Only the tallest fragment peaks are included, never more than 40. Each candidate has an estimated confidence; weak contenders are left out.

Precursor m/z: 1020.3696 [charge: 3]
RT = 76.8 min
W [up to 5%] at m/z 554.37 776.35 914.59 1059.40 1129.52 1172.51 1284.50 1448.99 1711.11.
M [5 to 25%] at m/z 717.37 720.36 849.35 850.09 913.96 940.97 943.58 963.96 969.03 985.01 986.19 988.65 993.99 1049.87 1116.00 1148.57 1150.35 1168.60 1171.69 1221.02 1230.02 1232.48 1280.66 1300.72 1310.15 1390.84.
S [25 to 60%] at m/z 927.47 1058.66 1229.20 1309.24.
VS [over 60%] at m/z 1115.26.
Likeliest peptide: YDYC(+57.02)DILEC(+57.02)EEEC(+57.02)MHC(+57.02)SGEN(-17.03)YDGK 0.60
Precursor neutral mass: 3058.087 Da
Peaks accounted for: y11 (1280.66), y14 2+ (850.09), y15 2+ (914.59), y17 2+ (1058.66), y18 2+ (1115.26), y20 2+ (1229.20), y21 2+ (1309.24), y22 2+ (1390.84), b5 (717.37), b7 (943.58), b9 (1232.48), y17-H2O 2+ (1049.87), y21-H2O 2+ (1300.72)

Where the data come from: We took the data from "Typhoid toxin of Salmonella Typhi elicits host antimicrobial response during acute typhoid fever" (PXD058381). Sample origin: Homo sapiens. Sample conditions: material: blood plasma, immunodepleted of 14 abundant proteins. Digestion of the proteins employed trypsin. These are CID spectra acquired on LTQ Orbitrap Elite. Fragment m/z values are accurate only to about 0.5.